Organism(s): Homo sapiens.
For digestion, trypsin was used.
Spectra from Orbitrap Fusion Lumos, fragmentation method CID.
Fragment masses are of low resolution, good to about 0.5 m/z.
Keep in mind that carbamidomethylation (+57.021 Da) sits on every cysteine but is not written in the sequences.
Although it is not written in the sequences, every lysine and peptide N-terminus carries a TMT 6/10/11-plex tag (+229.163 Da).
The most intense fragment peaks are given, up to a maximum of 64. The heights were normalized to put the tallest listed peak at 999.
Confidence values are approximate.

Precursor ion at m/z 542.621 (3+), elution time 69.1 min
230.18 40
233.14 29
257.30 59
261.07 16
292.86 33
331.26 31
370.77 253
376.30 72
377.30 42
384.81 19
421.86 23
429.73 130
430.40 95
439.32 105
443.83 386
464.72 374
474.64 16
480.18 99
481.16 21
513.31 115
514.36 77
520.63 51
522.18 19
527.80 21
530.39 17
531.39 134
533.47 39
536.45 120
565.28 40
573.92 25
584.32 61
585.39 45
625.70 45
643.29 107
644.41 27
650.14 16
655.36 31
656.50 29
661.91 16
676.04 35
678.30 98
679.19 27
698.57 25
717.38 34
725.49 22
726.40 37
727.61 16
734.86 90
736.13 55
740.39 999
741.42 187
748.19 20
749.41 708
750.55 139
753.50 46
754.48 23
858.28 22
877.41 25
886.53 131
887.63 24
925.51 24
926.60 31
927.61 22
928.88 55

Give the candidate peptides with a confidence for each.
1) GFMLAHPYGFTR 0.99

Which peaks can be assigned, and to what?
y6^2+ at 370.77, y7-18^2+ at 430.40, y7^2+ at 439.32, b6^2+ at 443.83, y4 at 480.18, y4 isotope at 481.16, y9^2+ at 531.39, b3 at 565.28, b8^2+ at 573.92, y5 at 643.29, y5 isotope at 644.41, b4 at 678.30, b4 isotope at 679.19, b11^2+ at 726.40, y6 at 740.39, y6 isotope at 741.42, b5 at 749.41, b5 isotope at 750.55, y7 at 877.41, b6 at 886.53, b6 isotope at 887.63

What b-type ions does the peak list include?
b3, b4, b5, b6, b8 and b11.